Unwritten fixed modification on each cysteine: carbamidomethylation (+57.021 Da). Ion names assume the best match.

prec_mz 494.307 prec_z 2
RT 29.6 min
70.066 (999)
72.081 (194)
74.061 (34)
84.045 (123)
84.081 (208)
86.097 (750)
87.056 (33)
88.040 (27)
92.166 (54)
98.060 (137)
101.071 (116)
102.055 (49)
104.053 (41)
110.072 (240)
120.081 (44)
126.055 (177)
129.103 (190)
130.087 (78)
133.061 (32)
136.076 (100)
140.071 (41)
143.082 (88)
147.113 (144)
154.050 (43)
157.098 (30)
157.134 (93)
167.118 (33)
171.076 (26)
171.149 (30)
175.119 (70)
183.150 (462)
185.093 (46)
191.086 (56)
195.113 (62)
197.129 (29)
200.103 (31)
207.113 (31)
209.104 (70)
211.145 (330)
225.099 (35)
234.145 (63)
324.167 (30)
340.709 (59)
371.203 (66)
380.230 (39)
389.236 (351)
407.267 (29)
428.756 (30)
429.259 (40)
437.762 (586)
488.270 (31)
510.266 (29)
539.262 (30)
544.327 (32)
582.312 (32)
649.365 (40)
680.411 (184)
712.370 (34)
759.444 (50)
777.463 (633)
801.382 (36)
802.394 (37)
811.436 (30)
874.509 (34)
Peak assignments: 147.113: y1 | 234.145: y2 | 371.203: y3 | 680.411: y6 | 340.709: y6++ | 777.463: y7 | 389.236: y7++ | 874.509: y8 | 437.762: y8++ | 211.145: b2 | 129.103: y1-H2O | 130.087: y1-NH3 | 380.230: y7-H2O++ | 428.756: y8-H2O++ | 183.150: a2 | 167.118: PP-CO internal | 195.113: PP internal | 225.099: HS internal | 324.167: VHS internal | 407.267: PPLV internal | 544.327: PPLVH internal | 70.066: immonium P | 72.081: immonium V | 84.081: immonium K-NH3 | 86.097: immonium L/I | 110.072: immonium H
Top candidate: IPPPLVHSK
Confidence: 0.99
Mods: none
Formula: C47H78N12O11
Calculated mass: 986.5913 Da
Matched intensity: 74%
Bonds covered: 6 of 8
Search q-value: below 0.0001
From protein: Creatine kinase U-type, mitochondrial (Ckmt1, P30275)
Organism: Mus musculus

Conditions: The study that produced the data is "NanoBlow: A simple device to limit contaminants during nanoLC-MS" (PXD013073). The material is from Mus musculus. Conditions of this sample: material: brain tryptic digest; dose: 100 ng peptide injected. The proteins had been digested by trypsin. How were the spectra acquired? On Q Exactive, using HCD.